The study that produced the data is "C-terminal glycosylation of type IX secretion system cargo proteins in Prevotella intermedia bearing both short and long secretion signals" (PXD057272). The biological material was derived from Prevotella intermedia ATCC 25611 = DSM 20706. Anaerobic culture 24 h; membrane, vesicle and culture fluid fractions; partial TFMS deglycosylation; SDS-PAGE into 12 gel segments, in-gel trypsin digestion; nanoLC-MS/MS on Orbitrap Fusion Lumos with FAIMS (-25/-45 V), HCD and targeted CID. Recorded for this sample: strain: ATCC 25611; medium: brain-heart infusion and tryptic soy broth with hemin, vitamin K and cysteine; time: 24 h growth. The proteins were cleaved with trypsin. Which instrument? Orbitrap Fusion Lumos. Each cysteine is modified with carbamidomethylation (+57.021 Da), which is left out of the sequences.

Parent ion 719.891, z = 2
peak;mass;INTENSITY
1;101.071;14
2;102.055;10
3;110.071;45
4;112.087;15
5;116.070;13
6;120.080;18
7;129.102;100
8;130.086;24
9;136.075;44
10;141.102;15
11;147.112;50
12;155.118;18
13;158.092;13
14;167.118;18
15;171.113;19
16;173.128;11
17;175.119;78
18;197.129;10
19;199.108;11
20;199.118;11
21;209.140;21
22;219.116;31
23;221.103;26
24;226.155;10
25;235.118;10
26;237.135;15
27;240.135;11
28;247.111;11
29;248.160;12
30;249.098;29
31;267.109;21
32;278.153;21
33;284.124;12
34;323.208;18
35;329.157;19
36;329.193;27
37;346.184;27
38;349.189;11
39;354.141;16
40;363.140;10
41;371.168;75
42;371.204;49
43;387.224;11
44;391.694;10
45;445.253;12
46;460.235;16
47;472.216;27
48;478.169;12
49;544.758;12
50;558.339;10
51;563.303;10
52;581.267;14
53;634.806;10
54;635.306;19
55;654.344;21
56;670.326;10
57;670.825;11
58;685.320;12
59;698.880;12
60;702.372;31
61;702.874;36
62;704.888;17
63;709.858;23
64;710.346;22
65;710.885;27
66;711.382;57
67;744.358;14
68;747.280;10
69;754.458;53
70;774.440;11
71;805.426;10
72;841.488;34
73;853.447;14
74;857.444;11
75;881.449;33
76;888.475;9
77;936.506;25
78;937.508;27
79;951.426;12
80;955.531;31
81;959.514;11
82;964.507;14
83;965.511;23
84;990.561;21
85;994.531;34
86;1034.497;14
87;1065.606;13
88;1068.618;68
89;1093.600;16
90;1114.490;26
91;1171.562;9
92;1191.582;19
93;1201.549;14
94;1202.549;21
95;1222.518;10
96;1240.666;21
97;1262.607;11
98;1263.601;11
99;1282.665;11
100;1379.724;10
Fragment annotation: y1 +R = 175.12, y4 +GGG = 346.18, y5 +V = 445.25, y6 +L = 558.34, y8 +PV = 754.46, y9 +S = 841.49, y10 +N = 955.53, y11 +I = 1068.62, y13 +GD = 1240.67, b1 +(ac)-R = 199.12, b3 +GD = 371.17, b7++ = 391.69, b8 +V = 881.45, b9 +L = 994.53, b10 +V = 1093.60, y1-NH3 = 158.09, y4-NH3 = 329.16, b3-NH3 = 354.14, b5-NH3 = 581.27, a8 = 853.45, a10 = 1065.61, precursor-H2O++ = 710.89, precursor-NH3++ = 711.38, Imm-R-NH3 = 112.09
Possible identities: {"(ac)-RGDINSPVLVGGGR": "85%"}
Mods: acetylation on the N-terminus
Share of listed intensity explained: 33%
Cleavages seen: 10 of 13
Source protein: Large ribosomal subunit protein uL4 (rplD, A0A0S3UJA6)
Order not shown by the fragments: G2-D3